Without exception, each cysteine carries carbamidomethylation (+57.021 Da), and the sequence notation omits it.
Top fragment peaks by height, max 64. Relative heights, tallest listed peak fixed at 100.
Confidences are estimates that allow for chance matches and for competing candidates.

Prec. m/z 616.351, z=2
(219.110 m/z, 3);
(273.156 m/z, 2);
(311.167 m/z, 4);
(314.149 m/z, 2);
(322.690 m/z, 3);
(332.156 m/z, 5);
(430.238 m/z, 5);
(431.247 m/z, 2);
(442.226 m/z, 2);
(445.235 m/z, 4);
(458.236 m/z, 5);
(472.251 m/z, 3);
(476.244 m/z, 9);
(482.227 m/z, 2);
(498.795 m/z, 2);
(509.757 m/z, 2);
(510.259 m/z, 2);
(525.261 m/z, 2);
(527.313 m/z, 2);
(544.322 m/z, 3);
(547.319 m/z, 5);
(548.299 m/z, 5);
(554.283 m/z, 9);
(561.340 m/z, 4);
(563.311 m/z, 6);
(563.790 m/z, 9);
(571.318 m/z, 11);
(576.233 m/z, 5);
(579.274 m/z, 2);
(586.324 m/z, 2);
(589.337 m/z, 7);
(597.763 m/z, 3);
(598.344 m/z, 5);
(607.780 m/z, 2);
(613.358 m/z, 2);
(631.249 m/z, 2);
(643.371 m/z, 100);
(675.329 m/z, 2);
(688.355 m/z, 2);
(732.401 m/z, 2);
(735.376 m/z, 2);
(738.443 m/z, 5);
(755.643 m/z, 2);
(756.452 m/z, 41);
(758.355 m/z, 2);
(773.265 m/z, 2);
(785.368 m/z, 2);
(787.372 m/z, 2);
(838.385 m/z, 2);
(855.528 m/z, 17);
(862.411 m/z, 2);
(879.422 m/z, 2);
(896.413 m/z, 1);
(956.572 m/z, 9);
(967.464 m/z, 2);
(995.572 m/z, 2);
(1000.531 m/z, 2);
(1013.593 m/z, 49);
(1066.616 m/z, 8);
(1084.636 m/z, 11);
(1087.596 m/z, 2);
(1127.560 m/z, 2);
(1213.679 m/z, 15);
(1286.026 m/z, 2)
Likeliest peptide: FAGTVIPGQTLK - very strong, 99%
Elemental formula: C57H94N14O16; Explained intensity: 66%; Backbone bonds with an ion: 6 of 11; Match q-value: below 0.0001; Protein: Peroxisomal hydratase-dehydrogenase-epimerase (PDIGIT_LOCUS10163, A0A9W4XTI1); Taxon: Periconia digitata; Measured neutral mass: 1230.687 Da
Fragment ions: 219.110 (b2) | 458.236 (b5-H2O) | 476.244 (b5) | 498.795 (y10-NH3^2) | 561.340 (a6) | 571.318 (b6-H2O) | 589.337 (b6) | 643.371 (y6) | 738.443 (y7-H2O) | 756.452 (y7) | 855.528 (y8) | 956.572 (y9) | 995.572 (y10-H2O) | 1013.593 (y10) | 1066.616 (y11-H2O) | 1084.636 (y11)

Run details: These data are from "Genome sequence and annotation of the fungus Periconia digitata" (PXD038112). The specimen is from Periconia digitata. Experimental condition: strain: Y3 (CNCM I-4278); material: mycelium. enzyme=trypsin. Spectra were acquired on timsTOF Pro.